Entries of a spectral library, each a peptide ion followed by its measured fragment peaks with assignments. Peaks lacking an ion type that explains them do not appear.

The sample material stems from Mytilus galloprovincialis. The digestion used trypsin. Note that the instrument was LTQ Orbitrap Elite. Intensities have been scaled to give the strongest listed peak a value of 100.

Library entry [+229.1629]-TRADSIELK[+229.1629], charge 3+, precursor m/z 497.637
"230.171","100.0" "intact tag"
"244.163","8.7" "b2^2"
"337.196","53.7" "b4^2"
"376.276","69.7" "y1"
"380.711","10.0" "b5^2"
"437.253","12.9" "b6^2"
"470.294","17.2" "b2-NH3"
"489.361","52.3" "y2"
"541.327","11.8" "b3-NH3"
"600.392","8.7" "y3-H2O"
"618.402","55.1" "y3"
"656.358","60.8" "b4-NH3"
"673.384","20.3" "b4"
"743.390","49.8" "b5-NH3"
"760.418","10.4" "b5"
"818.517","25.0" "y5"
"856.473","11.2" "b6-NH3"
"974.541","19.3" "a7"
"985.518","9.7" "b7-NH3"
"1002.545","69.4" "b7"
"1490.895","17.4" "precursor"
Estimated confidence: 99%

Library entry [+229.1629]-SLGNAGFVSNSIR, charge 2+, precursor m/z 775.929
"120.081","44.5" "immonium F"
"158.092","16.4" "y1-NH3"
"175.119","66.0" "y1"
"230.170","100.0" "intact tag"
"243.109","8.0" "int GNA"
"271.104","10.3" "int SNS-H2O"
"271.177","13.3" "y2-NH3"
"288.202","15.2" "y2"
"289.114","11.2" "int SNS"
"317.202","65.0" "b1"
"358.209","5.8" "y3-NH3"
"375.234","9.7" "y3"
"402.291","21.8" "a2"
"430.286","15.9" "b2"
"472.251","10.9" "y4-NH3"
"487.308","20.6" "b3"
"489.276","8.1" "y4"
"573.355","12.2" "a4"
"576.310","9.1" "y5"
"601.350","50.3" "b4"
"644.394","12.0" "a5"
"672.388","22.1" "b5"
"675.378","6.5" "y6"
"729.409","92.2" "b6"
"822.443","7.1" "y7"
"848.483","32.9" "a7"
"859.447","5.8" "b7-NH3"
"876.477","61.9" "b7"
"879.469","21.5" "y8"
"950.506","18.4" "y9"
"975.545","16.0" "b8"
"1062.568","6.2" "b9"
"1064.548","9.0" "y10"
"1121.569","41.1" "y11"
"1234.653","33.4" "y12"
"1550.850","27.8" "precursor"
Estimated confidence: 99%

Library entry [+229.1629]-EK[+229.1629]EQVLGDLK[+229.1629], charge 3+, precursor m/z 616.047
"230.170","100.0" "intact tag"
"331.217","4.7" "a1"
"359.213","9.8" "b1"
"376.275","44.1" "y1"
"489.360","48.0" "y2"
"604.387","6.9" "y3"
"661.408","31.1" "y4"
"774.491","26.6" "y5"
"845.513","13.4" "b3"
"973.576","56.2" "b4"
"1072.633","23.7" "b5"
"1357.772","24.9" "b8"
Estimated confidence: 99%

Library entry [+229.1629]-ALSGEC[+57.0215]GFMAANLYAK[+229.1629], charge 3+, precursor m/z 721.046
"104.053","10.7" "immonium M"
"120.081","89.5" "immonium F"
"133.043","12.7" "immonium C(cam)"
"136.076","8.6" "immonium Y"
"186.088","7.9" "int AN"
"203.085","10.5" "int MA"
"230.170","43.1" "intact tag"
"301.208","5.7" "b1"
"376.276","33.3" "y1"
"414.293","15.5" "b2"
"447.313","38.0" "y2"
"501.324","16.2" "b3"
"558.344","20.3" "b4"
"610.377","47.1" "y3"
"687.388","43.9" "b5"
"723.458","8.2" "y4"
"819.424","12.1" "a6"
"847.417","21.5" "b6"
"904.439","100.0" "b7"
"962.545","7.7" "y7-NH3"
"1023.513","28.0" "a8"
"1051.509","38.2" "b8"
Estimated confidence: 99%